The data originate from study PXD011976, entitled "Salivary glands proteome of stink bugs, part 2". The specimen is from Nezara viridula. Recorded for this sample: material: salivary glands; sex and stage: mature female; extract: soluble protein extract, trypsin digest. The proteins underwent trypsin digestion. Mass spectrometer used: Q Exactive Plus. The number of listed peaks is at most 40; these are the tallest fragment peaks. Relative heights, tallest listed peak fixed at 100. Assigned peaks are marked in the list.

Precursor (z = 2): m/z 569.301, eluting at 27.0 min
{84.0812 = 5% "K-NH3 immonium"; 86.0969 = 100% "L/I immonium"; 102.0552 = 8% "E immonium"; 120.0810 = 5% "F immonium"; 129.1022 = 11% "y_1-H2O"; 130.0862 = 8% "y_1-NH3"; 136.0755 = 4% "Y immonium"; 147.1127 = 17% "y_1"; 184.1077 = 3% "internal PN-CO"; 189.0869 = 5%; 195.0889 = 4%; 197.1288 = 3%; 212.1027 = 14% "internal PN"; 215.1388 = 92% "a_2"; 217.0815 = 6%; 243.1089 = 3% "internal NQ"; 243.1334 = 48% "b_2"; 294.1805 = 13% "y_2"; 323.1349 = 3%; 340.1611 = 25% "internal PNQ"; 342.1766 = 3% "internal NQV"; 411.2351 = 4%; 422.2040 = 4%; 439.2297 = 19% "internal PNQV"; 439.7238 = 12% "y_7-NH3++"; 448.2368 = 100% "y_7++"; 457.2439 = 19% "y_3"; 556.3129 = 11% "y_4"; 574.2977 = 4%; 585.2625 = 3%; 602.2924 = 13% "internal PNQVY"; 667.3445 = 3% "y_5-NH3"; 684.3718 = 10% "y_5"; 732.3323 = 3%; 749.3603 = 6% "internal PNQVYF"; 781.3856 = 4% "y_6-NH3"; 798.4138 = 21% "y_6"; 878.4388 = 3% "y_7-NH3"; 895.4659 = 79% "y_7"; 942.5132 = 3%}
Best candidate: IEPNQVYFK - 0.99
Modifications: none; Molecular formula: C54H80N12O15; Matched intensity: 94%; Cleavages seen: 7 of 8; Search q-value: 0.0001; Protein match: CS domain-containing protein (NEZAVI_LOCUS5625, A0A9P0H4Y9); Location: 38-46; Taxon: Nezara viridula; Residues whose order the peaks leave open: I1-E2